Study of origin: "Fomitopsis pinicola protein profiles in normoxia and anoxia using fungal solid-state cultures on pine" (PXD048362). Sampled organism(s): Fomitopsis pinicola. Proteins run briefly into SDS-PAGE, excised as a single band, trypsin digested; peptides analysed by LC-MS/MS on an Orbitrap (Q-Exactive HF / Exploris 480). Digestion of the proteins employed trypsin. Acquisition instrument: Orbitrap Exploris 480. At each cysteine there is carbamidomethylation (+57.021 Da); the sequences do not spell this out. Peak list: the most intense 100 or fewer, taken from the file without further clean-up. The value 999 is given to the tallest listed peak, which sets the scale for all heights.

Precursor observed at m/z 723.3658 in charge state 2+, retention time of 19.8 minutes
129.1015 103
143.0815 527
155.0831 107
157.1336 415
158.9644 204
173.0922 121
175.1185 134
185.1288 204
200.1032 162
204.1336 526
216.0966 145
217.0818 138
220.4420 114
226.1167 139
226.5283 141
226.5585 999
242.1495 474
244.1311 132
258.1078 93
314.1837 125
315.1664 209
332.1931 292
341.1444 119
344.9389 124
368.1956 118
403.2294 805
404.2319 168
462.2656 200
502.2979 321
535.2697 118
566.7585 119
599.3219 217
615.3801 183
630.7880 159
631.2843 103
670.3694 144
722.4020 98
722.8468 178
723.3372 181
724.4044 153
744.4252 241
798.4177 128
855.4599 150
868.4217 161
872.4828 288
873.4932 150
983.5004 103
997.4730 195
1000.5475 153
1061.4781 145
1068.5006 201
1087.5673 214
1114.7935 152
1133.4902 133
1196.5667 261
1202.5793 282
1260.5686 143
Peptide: AATDSQQEIVAQGK
Match probability: 99%
PTMs: none
Monoisotopic mass: 1444.7158 Da
Error: +0.9 ppm
Matched intensity: 46%
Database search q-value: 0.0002
Neutral mass: 1444.717 Da
Annotation:
ion	m/z
y4+	403.2294
b2+	143.0815
y2+	204.1336
y5+	502.2979
y3+	332.1931
y8+	872.4828
y7+	744.4252
y10+	1087.5673
y3-NH3+	315.1664
y6+	615.3801
y4+ isotope	404.2319
internal AQ	200.1032
y9+	1000.5475
y8-NH3+	855.4599
y8+ isotope	873.4932
internal SQ	216.0966
b3-H2O+	226.1167
internal TD	217.0818
b3+	244.1311
y3-H2O+	314.1837
internal AT	173.0922
b4-H2O+	341.1444
internal AT-H2O	155.0831
y1-H2O+	129.1015
internal QE	258.1078